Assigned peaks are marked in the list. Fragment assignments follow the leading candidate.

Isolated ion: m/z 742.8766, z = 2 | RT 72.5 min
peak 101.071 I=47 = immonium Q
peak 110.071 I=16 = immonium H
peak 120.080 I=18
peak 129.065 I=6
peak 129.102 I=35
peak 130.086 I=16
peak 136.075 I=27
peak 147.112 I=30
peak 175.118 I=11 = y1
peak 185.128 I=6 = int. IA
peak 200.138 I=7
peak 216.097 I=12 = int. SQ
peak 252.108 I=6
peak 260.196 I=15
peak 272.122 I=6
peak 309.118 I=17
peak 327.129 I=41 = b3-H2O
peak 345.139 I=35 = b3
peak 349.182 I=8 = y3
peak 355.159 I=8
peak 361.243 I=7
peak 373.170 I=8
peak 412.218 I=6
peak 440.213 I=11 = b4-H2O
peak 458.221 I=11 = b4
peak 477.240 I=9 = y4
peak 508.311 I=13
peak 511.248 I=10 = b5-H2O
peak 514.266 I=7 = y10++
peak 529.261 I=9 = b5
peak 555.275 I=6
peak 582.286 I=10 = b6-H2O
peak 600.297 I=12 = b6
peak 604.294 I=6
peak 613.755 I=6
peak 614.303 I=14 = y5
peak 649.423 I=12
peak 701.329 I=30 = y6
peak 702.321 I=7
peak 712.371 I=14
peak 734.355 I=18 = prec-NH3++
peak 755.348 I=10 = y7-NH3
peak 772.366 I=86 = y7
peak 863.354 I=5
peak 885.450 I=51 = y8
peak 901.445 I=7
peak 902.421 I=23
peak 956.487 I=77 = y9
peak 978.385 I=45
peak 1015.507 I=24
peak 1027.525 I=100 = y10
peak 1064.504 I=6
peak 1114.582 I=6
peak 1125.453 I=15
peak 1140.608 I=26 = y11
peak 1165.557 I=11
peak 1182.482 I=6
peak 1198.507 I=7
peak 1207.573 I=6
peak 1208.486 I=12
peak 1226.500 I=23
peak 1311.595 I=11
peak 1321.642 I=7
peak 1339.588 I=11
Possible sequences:
#1 ESQIAAIASHQSSR (99%)
Elemental formula: C60H101N21O23 | Calculated mass: 1483.7379 Da | Mass error: +0.5 ppm | Explained intensity: 57% | Protein match: Pyridoxine/pyridoxamine 5'-phosphate oxidase (pdxH, Q9KKM4) | Organism: Vibrio cholerae

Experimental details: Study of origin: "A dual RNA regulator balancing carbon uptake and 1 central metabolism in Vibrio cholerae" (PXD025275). The biological material was derived from Vibrio cholerae O1 biovar El Tor str. N16961. Conditions of this sample: material: cell lysate immunoprecipitate; genotype: wild type with empty vector control; treatment: anti-FLAG pull-down; medium: LB; time: mid-log phase. The protease used was trypsin. The fragmentation method was HCD, and the measurements were made on Q Exactive Plus.